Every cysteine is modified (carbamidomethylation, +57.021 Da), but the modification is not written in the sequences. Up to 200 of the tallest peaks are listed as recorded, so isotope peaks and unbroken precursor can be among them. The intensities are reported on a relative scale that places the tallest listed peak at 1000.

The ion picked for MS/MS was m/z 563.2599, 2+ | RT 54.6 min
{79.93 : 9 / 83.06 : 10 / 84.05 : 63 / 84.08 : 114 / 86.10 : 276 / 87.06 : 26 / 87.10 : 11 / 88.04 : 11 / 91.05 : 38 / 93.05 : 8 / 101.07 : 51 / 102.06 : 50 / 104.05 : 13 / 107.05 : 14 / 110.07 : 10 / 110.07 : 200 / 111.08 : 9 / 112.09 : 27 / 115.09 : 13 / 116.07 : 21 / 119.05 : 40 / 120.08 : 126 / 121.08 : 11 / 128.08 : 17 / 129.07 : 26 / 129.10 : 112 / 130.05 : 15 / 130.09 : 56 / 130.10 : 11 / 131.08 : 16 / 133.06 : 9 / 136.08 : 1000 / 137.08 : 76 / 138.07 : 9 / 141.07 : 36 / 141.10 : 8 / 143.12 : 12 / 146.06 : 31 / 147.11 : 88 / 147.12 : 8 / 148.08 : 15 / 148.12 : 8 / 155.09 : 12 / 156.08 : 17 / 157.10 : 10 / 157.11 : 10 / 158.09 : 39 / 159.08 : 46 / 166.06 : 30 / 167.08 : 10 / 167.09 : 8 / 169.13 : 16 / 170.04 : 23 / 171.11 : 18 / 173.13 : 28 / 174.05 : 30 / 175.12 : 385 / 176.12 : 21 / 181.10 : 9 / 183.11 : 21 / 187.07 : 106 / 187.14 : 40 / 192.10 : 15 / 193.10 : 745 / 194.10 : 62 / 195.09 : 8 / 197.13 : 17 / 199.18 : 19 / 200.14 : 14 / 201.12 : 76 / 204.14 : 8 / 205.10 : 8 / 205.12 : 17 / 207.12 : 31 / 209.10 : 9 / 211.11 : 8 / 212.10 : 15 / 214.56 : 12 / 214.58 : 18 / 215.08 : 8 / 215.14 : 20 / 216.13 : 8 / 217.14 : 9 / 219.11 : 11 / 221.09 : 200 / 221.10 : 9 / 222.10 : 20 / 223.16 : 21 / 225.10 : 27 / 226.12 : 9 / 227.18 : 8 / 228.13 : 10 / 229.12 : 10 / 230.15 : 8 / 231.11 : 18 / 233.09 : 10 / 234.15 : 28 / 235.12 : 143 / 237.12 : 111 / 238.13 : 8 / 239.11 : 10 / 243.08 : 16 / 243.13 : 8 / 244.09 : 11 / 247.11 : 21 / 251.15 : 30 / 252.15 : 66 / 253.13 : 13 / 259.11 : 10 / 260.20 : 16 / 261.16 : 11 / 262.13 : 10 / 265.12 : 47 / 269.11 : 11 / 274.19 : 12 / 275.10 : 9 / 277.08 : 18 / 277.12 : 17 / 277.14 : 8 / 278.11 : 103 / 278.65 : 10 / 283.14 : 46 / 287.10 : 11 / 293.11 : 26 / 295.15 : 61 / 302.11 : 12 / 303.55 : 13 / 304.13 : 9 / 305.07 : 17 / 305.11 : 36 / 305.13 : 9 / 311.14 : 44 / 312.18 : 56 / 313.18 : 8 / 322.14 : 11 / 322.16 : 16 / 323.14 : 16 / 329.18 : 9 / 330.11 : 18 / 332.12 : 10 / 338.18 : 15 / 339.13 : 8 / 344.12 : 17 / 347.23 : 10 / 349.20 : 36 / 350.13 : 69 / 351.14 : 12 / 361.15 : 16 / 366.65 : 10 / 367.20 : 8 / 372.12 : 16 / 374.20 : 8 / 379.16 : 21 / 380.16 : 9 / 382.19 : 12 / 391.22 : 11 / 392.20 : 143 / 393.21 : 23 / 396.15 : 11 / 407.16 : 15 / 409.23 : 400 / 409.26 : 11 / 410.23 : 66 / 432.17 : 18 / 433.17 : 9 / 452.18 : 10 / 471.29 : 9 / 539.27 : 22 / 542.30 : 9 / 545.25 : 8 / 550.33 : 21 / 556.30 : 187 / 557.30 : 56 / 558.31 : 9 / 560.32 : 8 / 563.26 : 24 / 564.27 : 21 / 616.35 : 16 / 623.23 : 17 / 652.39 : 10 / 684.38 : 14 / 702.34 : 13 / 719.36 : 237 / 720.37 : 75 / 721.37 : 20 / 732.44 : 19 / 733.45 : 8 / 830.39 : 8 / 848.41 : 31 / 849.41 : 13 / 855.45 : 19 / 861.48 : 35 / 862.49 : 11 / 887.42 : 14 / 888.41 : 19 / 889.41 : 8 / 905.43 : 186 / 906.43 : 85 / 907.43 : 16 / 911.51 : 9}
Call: GYGEYFPHR
Confidence: confident, 99%
Lower-ranked matches: none
Chemical formula: C53H68N14O14; Intensity explained: 66%; Bond coverage: 7 of 8; Protein: Uncharacterized peptidase SAV1708 (SAV1708, Q99TF5); Organism: Staphylococcus aureus; Measured neutral mass: 1124.505 Da; Residues whose order the peaks leave open: G1-Y2
Marked peaks:
84.05 → imm(E-H2O)
102.06 → imm(E)
110.07 → imm(H)
111.08 → imm(H) isotope
112.09 → imm(R-NH3)
120.08 → imm(F)
121.08 → imm(F) isotope
136.08 → imm(Y)
137.08 → imm(Y) isotope
157.11 → y1-H2O
158.09 → y1-NH3
159.08 → internal GE-CO
175.12 → y1
176.12 → y1 isotope
187.07 → internal GE
193.10 → a2
194.10 → a2 isotope
207.12 → internal PH-CO
221.09 → b2
222.10 → b2 isotope
235.12 → internal PH
265.12 → internal EY-CO
275.10 → internal EY-H2O
278.11 → b3
278.65 → y4^2
283.14 → internal YF-CO
293.11 → internal EY
295.15 → y2-NH3
311.14 → internal YF
312.18 → y2
313.18 → y2 isotope
332.12 → internal YGE-H2O
350.13 → internal YGE
351.14 → internal YGE isotope
379.16 → a4
382.19 → internal FPH
391.22 → y3-H2O
392.20 → y3-NH3
393.21 → y3-NH3 isotope
407.16 → b4
409.23 → y3
410.23 → y3 isotope
539.27 → y4-NH3
545.25 → internal YFPH
556.30 → y4
557.30 → y4 isotope
558.31 → y4 2nd isotope
563.26 → precursor^2
702.34 → y5-NH3
719.36 → y5
720.37 → y5 isotope
721.37 → y5 2nd isotope
830.39 → y6-H2O
848.41 → y6
849.41 → y6 isotope
887.42 → y7-H2O
888.41 → y7-NH3
889.41 → y7-NH3 isotope
905.43 → y7
906.43 → y7 isotope
907.43 → y7 2nd isotope

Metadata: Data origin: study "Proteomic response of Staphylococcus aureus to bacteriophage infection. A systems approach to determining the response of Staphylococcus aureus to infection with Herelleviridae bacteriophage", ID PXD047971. The sample material stems from Staphylococcus aureus. The sample: strain: SA191REV (sequence type 239); material: cells; medium: LB. Protein digestion was performed with trypsin. The experiment used Q Exactive HF as its mass spectrometer.